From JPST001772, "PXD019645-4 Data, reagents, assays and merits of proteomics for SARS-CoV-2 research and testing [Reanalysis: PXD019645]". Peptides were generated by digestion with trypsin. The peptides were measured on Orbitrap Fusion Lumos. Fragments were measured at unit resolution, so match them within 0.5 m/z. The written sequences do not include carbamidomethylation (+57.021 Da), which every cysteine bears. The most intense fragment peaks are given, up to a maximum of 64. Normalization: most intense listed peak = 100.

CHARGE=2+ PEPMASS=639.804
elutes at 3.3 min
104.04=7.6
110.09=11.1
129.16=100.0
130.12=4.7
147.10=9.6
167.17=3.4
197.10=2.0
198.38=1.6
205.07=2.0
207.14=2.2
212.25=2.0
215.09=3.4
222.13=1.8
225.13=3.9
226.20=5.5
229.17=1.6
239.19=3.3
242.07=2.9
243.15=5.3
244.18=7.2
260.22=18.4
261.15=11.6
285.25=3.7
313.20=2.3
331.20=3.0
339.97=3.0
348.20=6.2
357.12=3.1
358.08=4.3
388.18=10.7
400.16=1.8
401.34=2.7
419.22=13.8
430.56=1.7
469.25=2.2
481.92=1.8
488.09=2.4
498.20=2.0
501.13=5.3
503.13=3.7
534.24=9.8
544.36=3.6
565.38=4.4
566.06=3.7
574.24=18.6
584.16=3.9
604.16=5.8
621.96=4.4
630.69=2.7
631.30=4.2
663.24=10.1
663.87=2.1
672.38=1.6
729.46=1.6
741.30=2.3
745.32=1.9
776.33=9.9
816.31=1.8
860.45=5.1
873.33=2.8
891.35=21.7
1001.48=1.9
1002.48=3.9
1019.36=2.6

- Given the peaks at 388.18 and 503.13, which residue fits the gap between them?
  Gap: 114.95 | Match: aspartate (D) | Residue mass: 115.03

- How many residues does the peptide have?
  The peptide is 11 residues long.

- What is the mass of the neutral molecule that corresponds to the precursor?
  1277.593 Da, calculated as (m/z − 1.00728) × 2.

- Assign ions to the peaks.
  147.10 is y1 | 261.15 is y2 | 348.20 is y3 | 419.22 is y4 | 534.24 is y5 | 663.24 is y6 | 776.33 is y7 | 891.35 is y8 | 1019.36 is y9 | 574.24 is y10^2+ | 260.22 is b2 | 388.18 is b3 | 503.13 is b4 | 745.32 is b6 | 860.45 is b7 | 129.16 is y1-H2O | 244.18 is y2-NH3 | 331.20 is y3-NH3 | 873.33 is y8-H2O | 1002.48 is y9-NH3 | 242.07 is b2-H2O

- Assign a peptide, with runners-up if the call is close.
  MKQDLEDASNK [99%]

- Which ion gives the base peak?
  m/z 129.16: y1-H2O, the last residue (K), charge 1+ after loss of water.